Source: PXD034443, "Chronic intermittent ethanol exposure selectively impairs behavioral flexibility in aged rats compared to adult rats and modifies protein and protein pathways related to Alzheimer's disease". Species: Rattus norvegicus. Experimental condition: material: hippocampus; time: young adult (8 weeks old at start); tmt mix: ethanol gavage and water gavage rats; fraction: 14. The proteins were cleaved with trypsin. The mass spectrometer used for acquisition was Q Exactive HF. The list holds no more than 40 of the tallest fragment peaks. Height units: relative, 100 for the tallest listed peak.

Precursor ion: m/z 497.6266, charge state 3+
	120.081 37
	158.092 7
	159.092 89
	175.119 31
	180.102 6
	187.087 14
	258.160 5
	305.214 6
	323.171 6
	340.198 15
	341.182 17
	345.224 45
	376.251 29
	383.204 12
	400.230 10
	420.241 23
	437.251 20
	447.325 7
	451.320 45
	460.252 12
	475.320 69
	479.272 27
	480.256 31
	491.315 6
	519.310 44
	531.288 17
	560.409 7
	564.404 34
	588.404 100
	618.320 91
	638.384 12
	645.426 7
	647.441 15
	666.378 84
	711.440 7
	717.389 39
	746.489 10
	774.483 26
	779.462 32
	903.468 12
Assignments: 175.12 y1 +R | 345.22 y3 +GL | 460.25 y4 +D | 531.29 y5 +A | 618.32 y6 +S | 717.39 y7 +V | 903.47 y8 +W | 376.25 b1 +(+304.21)-A | 475.32 b2 +V | 588.40 b3 +L | 774.48 b4 +W | 158.09 y1-NH3 | 447.33 a2 | 560.41 a3 | 746.49 a4 | 159.09 W immonium | 305.21 intact tag
Possible sequences: {"(+304.21)-AVLWVSADGLR": "99%"}
Modifications: a TMTpro tag on the N-terminus | Monoisotopic mass: 1489.8578 Da | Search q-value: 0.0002 | Observed mass: 1489.858 Da | Order not fixed by the main ion series: G9-L10